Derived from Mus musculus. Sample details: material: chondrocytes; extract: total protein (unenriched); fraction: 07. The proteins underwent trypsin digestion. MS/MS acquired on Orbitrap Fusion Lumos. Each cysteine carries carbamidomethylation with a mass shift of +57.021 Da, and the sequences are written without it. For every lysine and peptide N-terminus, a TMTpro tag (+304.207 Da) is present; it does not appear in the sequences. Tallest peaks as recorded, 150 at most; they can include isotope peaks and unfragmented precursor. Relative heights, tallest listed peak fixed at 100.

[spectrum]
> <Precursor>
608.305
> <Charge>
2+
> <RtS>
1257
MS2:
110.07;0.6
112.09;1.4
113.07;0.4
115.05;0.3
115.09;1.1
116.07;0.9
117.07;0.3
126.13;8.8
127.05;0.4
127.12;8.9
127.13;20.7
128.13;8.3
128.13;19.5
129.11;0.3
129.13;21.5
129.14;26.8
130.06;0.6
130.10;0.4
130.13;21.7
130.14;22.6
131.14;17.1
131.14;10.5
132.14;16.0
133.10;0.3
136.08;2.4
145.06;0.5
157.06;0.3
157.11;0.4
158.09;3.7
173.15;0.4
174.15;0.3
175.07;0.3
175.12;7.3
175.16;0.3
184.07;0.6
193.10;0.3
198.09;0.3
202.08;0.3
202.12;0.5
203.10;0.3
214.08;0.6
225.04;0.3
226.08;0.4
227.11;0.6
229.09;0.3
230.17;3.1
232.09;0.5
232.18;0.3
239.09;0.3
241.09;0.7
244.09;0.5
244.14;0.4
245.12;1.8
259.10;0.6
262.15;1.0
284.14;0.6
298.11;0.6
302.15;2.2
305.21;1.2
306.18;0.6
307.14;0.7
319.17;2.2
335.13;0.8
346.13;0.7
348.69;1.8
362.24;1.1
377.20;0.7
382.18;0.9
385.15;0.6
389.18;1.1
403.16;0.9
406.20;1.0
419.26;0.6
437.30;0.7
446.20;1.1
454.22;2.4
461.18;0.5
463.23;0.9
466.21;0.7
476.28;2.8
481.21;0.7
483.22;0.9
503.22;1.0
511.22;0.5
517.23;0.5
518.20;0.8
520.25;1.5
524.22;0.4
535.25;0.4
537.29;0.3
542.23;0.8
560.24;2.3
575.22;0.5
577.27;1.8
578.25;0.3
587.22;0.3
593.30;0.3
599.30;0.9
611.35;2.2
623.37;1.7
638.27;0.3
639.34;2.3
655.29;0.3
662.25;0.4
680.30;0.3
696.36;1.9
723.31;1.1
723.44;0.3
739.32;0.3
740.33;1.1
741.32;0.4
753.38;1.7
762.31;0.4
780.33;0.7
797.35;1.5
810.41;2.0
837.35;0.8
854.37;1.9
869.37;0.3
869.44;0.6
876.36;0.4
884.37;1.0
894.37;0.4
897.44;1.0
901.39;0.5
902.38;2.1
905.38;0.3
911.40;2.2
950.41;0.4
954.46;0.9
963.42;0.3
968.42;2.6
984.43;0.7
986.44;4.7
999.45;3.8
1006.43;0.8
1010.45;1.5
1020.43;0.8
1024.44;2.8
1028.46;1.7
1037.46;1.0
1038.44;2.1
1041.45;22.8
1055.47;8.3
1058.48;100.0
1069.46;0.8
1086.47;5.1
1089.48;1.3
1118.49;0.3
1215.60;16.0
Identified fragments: 175.12 [y1 +R] | 262.15 [y2 +S] | 319.17 [y3 +G] | 406.20 [y4 +S] | 463.23 [y5 +G] | 520.25 [y6 +G] | 577.27 [y7 +G] | 740.33 [y8 +Y] | 797.35 [y9 +G] | 854.37 [y10 +G] | 362.24 [b1 +G] | 419.26 [b2 +G] | 476.28 [b3 +G] | 639.34 [b4 +Y] | 696.36 [b5 +G] | 753.38 [b6 +G] | 810.41 [b7 +G] | 897.44 [b8 +S] | 954.46 [b9 +G] | 157.11 [y1-H2O] | 158.09 [y1-NH3] | 244.14 [y2-H2O] | 245.12 [y2-NH3] | 302.15 [y3-NH3] | 389.18 [y4-NH3] | 446.20 [y5-NH3] | 503.22 [y6-NH3] | 560.24 [y7-NH3] | 723.31 [y8-NH3] | 780.33 [y9-NH3] | 837.35 [y10-NH3] | 611.35 [a4] | 869.44 [a8] | 599.30 [precursor-H2O^2+] | 1215.60 [precursor] | 112.09 [immonium R-NH3] | 129.11 [immonium R] | 136.08 [immonium Y] | 305.21 [whole tag] | 126.13 [reporter] | 127.12 [reporter] | 127.13 [reporter] | 128.13 [reporter] | 128.13 [reporter] | 129.13 [reporter] | 129.14 [reporter] | 130.13 [reporter] | 130.14 [reporter] | 131.14 [reporter] | 131.14 [reporter] | 132.14 [reporter]
Candidate: GGGYGGGSGSR
Est. probability: 99%
Molecular formula: C43[13C]7H79N15[15N]2O18
Theoretical neutral mass: 1214.5965 Da
Explained intensity: 57%
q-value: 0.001
Source protein: Keratin, type I cytoskeletal 9 (KRT9, P35527)
Measured neutral mass: 1214.595 Da
Specificity: one end was not made by the enzyme
Order not shown by the fragments: none